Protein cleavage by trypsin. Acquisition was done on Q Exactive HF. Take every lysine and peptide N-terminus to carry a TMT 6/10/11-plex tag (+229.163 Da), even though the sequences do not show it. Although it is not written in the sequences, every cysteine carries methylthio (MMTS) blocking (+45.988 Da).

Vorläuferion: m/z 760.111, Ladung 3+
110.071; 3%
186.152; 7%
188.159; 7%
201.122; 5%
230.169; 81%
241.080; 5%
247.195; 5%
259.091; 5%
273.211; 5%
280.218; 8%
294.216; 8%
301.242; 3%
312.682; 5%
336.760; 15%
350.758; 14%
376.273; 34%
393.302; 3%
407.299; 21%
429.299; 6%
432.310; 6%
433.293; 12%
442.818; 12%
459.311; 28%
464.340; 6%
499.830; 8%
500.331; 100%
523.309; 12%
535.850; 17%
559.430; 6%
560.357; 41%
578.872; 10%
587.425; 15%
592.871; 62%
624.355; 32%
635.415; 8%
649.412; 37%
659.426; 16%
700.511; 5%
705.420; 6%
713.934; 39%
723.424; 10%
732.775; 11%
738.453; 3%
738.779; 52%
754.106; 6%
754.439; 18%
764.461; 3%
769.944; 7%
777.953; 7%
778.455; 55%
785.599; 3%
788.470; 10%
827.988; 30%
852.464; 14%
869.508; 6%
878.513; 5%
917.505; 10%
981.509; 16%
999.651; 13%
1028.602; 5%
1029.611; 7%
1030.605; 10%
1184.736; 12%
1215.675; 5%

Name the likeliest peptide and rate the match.
KLLADANLEEVTM(ox)K
Confidence: 99%

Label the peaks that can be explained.
376.27 y1
523.31 y2
624.36 y3
312.68 y3^2
723.42 y4
852.46 y5
981.51 y6
587.43 b1
294.22 b1^2
700.51 b2
350.76 b2^2
407.30 b3^2
442.82 b4^2
999.65 b5
500.33 b5^2
535.85 b6^2
1184.74 b7
592.87 b7^2
649.41 b8^2
713.93 b9^2
778.46 b10^2
827.99 b11^2
878.51 b12^2
459.31 y2-CH4SO
560.36 y3-CH4SO
659.43 y4-CH4SO
705.42 y4-H2O
788.47 y5-CH4SO
917.51 y6-CH4SO
1215.68 y9-CH4SO
769.94 b10-NH3^2
869.51 b12-H2O^2
559.43 a1
785.60 a3
738.78 p-CH4SO^3
754.11 p-H2O^3
754.44 p-NH3^3
201.12 internal-VT
241.08 internal-EE-H2O
259.09 internal-EE
230.17 whole tag

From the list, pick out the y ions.
y1, y2, y3, y4, y5 and y6.

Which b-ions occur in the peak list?
b1, b2, b3, b4, b5, b6, b7, b8, b9, b10, b11 and b12.